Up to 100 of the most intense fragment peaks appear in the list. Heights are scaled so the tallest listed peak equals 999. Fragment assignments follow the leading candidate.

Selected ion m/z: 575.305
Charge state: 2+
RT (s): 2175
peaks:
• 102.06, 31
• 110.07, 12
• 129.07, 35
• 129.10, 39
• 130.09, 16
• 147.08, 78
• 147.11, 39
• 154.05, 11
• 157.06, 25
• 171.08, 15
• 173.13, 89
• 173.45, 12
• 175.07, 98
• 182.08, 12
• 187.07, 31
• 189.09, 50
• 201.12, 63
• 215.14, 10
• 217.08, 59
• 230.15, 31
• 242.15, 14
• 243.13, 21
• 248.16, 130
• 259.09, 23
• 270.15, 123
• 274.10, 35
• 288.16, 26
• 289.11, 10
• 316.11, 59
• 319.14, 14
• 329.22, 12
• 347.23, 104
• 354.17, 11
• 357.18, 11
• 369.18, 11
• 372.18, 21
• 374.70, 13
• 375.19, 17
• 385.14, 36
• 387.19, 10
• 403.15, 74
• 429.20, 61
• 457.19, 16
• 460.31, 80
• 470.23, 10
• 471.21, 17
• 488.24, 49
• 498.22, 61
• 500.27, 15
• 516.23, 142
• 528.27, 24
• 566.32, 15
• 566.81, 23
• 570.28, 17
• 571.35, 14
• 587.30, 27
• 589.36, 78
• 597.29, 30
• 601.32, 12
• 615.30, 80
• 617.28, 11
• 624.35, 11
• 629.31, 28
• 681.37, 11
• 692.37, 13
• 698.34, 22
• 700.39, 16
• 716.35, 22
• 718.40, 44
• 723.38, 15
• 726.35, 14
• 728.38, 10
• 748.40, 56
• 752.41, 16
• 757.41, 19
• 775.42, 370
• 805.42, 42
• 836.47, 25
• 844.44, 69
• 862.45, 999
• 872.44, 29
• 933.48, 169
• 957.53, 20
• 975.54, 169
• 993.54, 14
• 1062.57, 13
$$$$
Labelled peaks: imm E (102.06); y1-H2O (129.10); y1-NH3 (130.09); a2 (147.08); y1 (147.11); b2-H2O (157.06); SL-CO internal (173.13); b2 (175.07); GE internal (187.07); SL internal (201.12); EL-CO internal (215.14); y2-H2O (230.15); EL internal (243.13); y2 (248.16); EE internal (259.09); b3-H2O (270.15); SGE internal (274.10); b3 (288.16); GEE internal (316.11); y3-H2O (329.22); y3 (347.23); EEL-H2O internal (354.17); b4-H2O (357.18); EEL internal (372.18); b4 (375.19); LSGE internal (387.19); SGEE internal (403.15); GEEL internal (429.20); y4 (460.31); y5-H2O (571.35); y5 (589.36); y6-H2O (700.39); y6 (718.40); y7-H2O (757.41); y7 (775.42); y8-H2O (844.44); y8 (862.45); y9-H2O (957.53); y9 (975.54); y10 (1062.57)
First choice: SSLSGEELVTK (99%)
Mods: none
Theoretical neutral mass: 1148.5925 Da
Intensity explained: 70%
Bonds covered: 10 of 10
Stretches of unproven order: none

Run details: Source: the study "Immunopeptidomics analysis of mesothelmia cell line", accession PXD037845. The sample under study is from Homo sapiens. No digest: the peptides were measured without adding a protease. Data were collected on Orbitrap Fusion.